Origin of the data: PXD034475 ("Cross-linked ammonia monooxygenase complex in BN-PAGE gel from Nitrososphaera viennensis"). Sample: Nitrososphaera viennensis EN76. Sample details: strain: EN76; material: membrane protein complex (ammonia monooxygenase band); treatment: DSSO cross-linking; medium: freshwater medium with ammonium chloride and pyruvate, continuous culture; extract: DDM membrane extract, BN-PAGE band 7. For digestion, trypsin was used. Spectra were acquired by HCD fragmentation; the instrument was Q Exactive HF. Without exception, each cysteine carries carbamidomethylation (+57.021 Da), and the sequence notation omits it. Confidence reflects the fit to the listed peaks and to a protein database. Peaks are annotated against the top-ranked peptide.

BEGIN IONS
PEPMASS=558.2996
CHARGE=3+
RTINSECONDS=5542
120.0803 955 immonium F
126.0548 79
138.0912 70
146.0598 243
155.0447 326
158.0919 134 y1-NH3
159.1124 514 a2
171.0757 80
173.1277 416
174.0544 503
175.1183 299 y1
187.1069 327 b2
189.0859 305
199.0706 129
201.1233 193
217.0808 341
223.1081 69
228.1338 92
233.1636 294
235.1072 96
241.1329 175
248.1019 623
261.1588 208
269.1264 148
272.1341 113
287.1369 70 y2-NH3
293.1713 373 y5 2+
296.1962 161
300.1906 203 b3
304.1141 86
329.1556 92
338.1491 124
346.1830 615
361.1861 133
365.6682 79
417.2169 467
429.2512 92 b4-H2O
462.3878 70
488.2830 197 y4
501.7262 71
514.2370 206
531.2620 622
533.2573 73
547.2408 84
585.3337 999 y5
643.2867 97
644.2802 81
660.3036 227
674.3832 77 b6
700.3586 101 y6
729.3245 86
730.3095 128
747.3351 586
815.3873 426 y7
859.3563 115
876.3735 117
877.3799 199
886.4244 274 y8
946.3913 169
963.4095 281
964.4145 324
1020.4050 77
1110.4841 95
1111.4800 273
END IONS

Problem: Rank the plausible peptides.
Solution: SVLFLNLADDPAIER, probability 99%

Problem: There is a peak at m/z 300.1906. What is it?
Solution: Ion: b3. m/z: 300.1906. Corresponds to the first 3 residues (SVL), charge 1+.

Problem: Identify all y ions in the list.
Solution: y1, y4, y5, y6, y7 and y8.

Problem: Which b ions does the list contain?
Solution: b2, b3 and b6.

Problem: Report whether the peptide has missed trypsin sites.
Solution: Zero.